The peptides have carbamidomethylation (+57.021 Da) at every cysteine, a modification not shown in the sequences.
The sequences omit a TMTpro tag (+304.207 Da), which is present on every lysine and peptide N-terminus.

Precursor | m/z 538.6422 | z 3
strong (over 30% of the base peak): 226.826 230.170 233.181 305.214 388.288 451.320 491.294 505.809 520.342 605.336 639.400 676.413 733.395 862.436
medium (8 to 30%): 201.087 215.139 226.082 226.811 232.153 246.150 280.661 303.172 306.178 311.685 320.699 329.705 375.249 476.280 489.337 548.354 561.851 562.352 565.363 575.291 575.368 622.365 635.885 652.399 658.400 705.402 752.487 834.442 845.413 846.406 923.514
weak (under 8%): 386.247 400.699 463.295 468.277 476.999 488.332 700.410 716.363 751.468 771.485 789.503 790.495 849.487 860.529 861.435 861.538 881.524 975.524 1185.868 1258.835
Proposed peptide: WNQEITSK
Conf.: 0.99
PTMs: only the fixed ones; Error: -1.4 ppm; Bonds covered: 6 of 7; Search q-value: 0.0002; Taxon: Bdellovibrio bacteriovorus; Precursor neutral mass: 1612.905 Da; Stretches of unproven order: T6-S7
Matched peaks: 215.14 -> IT internal | 305.21 -> cleaved tag | 451.32 -> y1 | 463.30 -> a1 | 491.29 -> b1 | 520.34 -> y2-H2O | 605.34 -> b2 | 639.40 -> y3 | 705.40 -> a3 | 716.36 -> b3-NH3 | 733.40 -> b3 | 752.49 -> y4 | 834.44 -> a4 | 845.41 -> b4-NH3 | 862.44 -> b4 | 881.52 -> y5 | 975.52 -> b5

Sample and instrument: The analysed material came from Bdellovibrio bacteriovorus HD100. Digestion was done with trypsin. Acquisition instrument: Orbitrap Fusion Lumos.